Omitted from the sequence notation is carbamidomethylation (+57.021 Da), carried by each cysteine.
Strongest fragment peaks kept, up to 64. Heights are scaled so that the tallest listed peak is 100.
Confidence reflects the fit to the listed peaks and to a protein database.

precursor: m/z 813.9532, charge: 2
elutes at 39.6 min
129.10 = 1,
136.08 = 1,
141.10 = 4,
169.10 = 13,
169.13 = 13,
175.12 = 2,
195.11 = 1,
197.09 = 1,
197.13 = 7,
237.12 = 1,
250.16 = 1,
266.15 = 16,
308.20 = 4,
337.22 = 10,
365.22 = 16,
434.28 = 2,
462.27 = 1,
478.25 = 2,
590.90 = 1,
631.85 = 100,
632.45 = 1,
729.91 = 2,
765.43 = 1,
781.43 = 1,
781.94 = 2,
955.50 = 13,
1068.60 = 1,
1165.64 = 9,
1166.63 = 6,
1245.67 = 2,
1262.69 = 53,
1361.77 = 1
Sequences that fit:
1. PAPVPPIPNEQQLAR: secure, 99%
Mods: none
Theoretical neutral mass: 1625.8889 Da
Precursor mass error: +1.8 ppm
Intensity explained: 94%
Bonds covered: 7 of 14
Protein match: COP9 signalosome complex subunit 8 (COPS8, Q99627)
Residues: 185-199
Precursor neutral mass: 1625.892 Da
Order taken from the database: P6-I7, P8-A14
Fragment assignments:
175.12,y1
955.50,y8
478.25,y8(2+)
1165.64,y10
1262.69,y11
631.85,y11(2+)
1361.77,y12
729.91,y13(2+)
765.43,y14(2+)
169.10,b2
266.15,b3
365.22,b4
462.27,b5
1245.67,y11-17
141.10,a2
337.22,a4
434.28,a5
169.13,internal-PV-28
195.11,internal-PP
197.13,internal-PV
308.20,internal-PPI

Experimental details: The material is from Homo sapiens. Fragmentation type: HCD.